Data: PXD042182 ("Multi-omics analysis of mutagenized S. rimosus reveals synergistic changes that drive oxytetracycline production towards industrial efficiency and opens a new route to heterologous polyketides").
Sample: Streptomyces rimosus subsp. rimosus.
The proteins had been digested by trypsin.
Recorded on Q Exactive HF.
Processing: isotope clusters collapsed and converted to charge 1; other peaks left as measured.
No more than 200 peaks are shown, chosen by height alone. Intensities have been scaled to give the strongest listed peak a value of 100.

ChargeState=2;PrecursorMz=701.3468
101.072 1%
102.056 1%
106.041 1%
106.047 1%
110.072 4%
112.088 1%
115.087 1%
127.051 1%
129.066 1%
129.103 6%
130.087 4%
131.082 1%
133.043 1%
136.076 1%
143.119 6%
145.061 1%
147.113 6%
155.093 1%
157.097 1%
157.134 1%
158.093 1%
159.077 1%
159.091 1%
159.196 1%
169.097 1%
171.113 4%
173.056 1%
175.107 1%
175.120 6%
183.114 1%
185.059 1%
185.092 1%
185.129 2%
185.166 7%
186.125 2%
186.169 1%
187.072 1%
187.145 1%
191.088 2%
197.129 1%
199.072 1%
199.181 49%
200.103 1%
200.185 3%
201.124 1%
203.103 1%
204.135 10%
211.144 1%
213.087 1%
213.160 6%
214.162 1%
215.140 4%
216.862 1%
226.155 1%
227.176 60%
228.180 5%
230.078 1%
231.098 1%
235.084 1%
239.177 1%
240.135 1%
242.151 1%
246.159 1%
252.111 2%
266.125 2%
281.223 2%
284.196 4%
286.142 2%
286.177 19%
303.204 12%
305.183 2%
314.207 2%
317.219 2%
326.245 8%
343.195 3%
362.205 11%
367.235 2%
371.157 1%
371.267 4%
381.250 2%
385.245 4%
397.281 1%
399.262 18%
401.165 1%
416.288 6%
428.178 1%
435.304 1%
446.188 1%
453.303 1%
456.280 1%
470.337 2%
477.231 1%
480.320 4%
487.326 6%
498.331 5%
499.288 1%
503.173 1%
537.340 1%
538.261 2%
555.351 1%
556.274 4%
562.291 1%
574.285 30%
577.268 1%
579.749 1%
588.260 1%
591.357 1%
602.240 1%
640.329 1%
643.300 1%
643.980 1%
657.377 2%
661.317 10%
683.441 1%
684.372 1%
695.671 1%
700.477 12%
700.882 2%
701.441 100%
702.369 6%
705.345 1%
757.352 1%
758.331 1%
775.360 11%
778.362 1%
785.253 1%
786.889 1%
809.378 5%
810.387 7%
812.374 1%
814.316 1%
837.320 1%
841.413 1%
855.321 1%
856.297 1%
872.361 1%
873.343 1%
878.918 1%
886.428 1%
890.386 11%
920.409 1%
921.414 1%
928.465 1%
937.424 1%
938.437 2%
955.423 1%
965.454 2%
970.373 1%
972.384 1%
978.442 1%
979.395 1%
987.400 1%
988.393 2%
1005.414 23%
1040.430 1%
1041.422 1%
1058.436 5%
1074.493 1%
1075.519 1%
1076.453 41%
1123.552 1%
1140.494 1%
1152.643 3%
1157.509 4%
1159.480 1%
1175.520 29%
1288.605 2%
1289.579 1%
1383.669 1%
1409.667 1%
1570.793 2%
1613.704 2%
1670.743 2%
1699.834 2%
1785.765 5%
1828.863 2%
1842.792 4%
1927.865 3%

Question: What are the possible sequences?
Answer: ILVADDNSPDGTGK, probability 0.99

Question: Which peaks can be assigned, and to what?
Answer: 129.103 (y1-H2O), 130.087 (y1-NH3), 131.082 (int. GT-CO), 143.119 (int. VA-CO), 145.061 (int. DG-CO), 147.113 (y1), 157.097 (int. SP-CO), 159.077 (int. GT), 171.113 (int. VA), 173.056 (int. DG), 185.092 (int. SP), 185.166 (int. LV-CO), 186.125 (y2-H2O), 186.169 (int. LV-CO+i), 187.072 (int. AD), 199.181 (a2), 200.185 (a2+i), 204.135 (y2), 213.087 (int. PD), 213.160 (int. LV), 214.162 (int. LV+i), 227.176 (b2), 228.180 (b2+i), 230.078 (int. DN), 284.196 (int. LVA), 286.142 (int. VAD), 305.183 (y3), 326.245 (b3), 362.205 (y4), 371.157 (int. PDGT), 397.281 (b4), 401.165 (int. VADD), 428.178 (int. PDGTG), 477.231 (y5), 556.274 (y6-H2O), 574.285 (y6), 579.749 (y12-NH3(2+)), 588.260 (y12(2+)), 661.317 (y7), 757.352 (y8-H2O), 758.331 (y8-NH3), 775.360 (y8), 890.386 (y9), 987.400 (y10-H2O), 988.393 (y10-NH3), 1005.414 (y10), 1058.436 (y11-H2O), 1076.453 (y11), 1157.509 (y12-H2O), 1175.520 (y12), 1288.605 (y13)

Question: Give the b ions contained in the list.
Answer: b2, b3 and b4.